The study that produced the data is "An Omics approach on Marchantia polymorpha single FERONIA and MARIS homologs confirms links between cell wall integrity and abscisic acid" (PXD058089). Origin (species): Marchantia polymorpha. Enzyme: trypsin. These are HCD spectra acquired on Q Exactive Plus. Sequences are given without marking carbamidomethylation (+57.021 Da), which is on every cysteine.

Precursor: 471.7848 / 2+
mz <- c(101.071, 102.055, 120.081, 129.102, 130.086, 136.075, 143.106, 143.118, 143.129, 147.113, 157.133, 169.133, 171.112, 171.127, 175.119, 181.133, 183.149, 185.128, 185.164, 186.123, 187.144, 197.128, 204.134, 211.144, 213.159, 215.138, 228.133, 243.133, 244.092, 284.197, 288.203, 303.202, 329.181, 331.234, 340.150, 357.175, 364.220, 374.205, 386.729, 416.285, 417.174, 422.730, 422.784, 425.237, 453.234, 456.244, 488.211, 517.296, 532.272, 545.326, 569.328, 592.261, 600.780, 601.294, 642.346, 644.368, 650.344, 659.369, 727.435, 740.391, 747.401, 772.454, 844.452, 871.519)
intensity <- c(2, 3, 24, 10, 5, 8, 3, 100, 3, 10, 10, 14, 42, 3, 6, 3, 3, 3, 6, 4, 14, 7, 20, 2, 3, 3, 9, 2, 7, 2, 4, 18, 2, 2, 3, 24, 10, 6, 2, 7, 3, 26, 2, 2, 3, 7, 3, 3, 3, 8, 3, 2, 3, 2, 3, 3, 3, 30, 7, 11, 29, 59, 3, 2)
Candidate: AVLNELVGK - 0.99
Molecular formula: C42H75N11O13 | Precursor mass error: +0.5 ppm | Organism: Marchantia polymorpha | Precursor neutral mass: 941.555 Da
Fragment ions: {"102.055": "E immonium", "129.102": "y(1)-H2O", "130.086": "y(1)-NH3", "143.118": "a(2)", "147.113": "y(1)", "171.112": "b(2)", "185.164": "internal-VL-CO", "186.123": "y(2)-H2O", "204.134": "y(2)", "213.159": "internal-VL", "215.138": "internal-EL-CO", "228.133": "internal-LN", "243.133": "internal-EL", "244.092": "internal-NE", "284.197": "b(3)", "303.202": "y(3)", "357.175": "internal-LNE", "386.729": "y(7)++", "416.285": "y(4)", "456.244": "internal-VLNE", "545.326": "y(5)", "642.346": "y(6)-NH3", "659.369": "y(6)", "772.454": "y(7)", "871.519": "y(8)"}
Probably mixed in: VPPGFDALK/2 at m/z 472.27, with b(2) 197.128, y(3) 331.234, y(6) 650.344, y(7) 747.401, y(8) 844.452